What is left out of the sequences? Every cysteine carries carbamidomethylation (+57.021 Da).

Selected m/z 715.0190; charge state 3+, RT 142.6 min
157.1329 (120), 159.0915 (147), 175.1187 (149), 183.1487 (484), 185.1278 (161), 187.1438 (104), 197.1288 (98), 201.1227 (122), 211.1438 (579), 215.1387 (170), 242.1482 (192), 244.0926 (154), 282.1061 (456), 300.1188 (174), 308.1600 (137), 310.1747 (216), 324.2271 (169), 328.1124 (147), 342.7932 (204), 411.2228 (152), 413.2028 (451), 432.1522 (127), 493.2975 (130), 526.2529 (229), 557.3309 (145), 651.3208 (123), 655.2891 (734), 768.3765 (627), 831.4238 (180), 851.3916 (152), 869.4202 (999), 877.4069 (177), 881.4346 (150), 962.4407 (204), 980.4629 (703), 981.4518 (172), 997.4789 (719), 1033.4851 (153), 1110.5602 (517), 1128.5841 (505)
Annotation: 183.1487 [internal PL-CO], 187.1438 [internal LT-CO], 197.1288 [internal LT-H2O], 211.1438 [internal PL], 215.1387 [internal LT], 242.1482 [internal LQ], 244.0926 [internal DQ], 282.1061 [b3-H2O], 300.1188 [b3], 310.1747 [y2], 324.2271 [internal PLL], 411.2228 [y3], 413.2028 [b4], 526.2529 [y4], 655.2891 [y5], 768.3765 [y6], 869.4202 [y7], 980.4629 [y8-NH3], 997.4789 [y8], 1033.4851 [b9], 1110.5602 [y9]
Putative peptide: DSPLLTDQYLQTIEDTYK - 0.99
Matched intensity: 71%; Organism: Mytilus edulis; Measured neutral mass: 2142.035 Da; Residues whose order the peaks leave open: D1-P3, L5-Y9, Y17-K18

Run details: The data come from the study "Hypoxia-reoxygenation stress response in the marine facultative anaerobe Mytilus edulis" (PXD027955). The sample was prepared from Mytilus edulis. Recorded for this sample: material: digestive gland mitochondria; extract: phosphoprotein enrichment; treatment: hypoxia-reoxygenation (10 min anoxia, 15 min reoxygenation). Enzymatic digestion was performed using trypsin. Instrument = Q Exactive.